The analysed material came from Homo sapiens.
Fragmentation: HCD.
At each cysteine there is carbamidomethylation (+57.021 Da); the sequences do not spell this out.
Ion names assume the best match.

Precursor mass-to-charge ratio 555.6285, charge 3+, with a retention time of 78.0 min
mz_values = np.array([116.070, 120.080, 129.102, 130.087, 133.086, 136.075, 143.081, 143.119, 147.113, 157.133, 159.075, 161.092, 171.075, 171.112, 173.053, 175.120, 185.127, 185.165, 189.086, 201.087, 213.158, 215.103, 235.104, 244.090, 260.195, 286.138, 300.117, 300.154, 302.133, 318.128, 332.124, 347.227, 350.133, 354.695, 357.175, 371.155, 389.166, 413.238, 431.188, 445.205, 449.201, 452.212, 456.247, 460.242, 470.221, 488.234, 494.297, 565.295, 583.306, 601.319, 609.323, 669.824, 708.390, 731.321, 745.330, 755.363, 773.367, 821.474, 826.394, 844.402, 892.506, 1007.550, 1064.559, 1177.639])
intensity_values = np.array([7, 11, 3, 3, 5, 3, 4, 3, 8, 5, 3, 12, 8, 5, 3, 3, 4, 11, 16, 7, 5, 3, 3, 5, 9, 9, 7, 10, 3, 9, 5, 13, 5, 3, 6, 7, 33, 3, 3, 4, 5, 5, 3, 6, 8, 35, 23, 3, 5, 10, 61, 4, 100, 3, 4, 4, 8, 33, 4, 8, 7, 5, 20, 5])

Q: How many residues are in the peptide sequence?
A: Peptide length = 16 residues.

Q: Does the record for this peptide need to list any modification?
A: No reportable modification.

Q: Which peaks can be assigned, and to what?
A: {"147.113": "y(1) +K", "260.195": "y(2) +L", "347.227": "y(3) +S", "494.297": "y(4) +F", "609.323": "y(5) +D", "708.390": "y(6) +V", "354.695": "y(6)^2+", "821.474": "y(7) +L", "892.506": "y(8) +A", "1007.550": "y(9) +D", "1064.559": "y(10) +G", "1177.639": "y(11) +L", "189.086": "b(2) +ST", "318.128": "b(3) +E", "389.166": "b(4) +A", "488.234": "b(5) +V", "601.319": "b(6) +L", "773.367": "b(8) +GD", "844.402": "b(9) +A", "129.102": "y(1)-18", "130.087": "y(1)-17", "171.075": "b(2)-18", "300.117": "b(3)-18", "371.155": "b(4)-18", "470.221": "b(5)-18", "583.306": "b(6)-18", "755.363": "b(8)-18", "826.394": "b(9)-18", "161.092": "a(2)", "460.242": "a(5)", "143.119": "internal AV-28", "157.133": "internal AL-28", "171.112": "internal AV", "173.053": "internal GD", "185.127": "internal AL", "185.165": "internal VL-28", "201.087": "internal EA", "213.158": "internal VL", "215.103": "internal VD", "244.090": "internal GDA", "286.138": "internal LGD", "300.154": "internal EAV", "302.133": "internal TEA", "332.124": "internal DFS-18", "350.133": "internal DFS", "357.175": "internal LGDA", "413.238": "internal EAVL", "449.201": "internal VDFS", "120.080": "imm. F"}

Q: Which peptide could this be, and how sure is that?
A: STEAVLGDALVDFSLK (very strong, 99%)

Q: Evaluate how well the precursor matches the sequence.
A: Computed m/z 555.6296, giving -1.9 ppm error.

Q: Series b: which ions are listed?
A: b2, b3, b4, b5, b6, b8 and b9.

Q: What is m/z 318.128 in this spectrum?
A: The ion b(3) accounts for m/z 318.128: the first 3 residues (STE), charge 1+.

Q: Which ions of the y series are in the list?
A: y1, y2, y3, y4, y5, y6, y7, y8, y9, y10 and y11.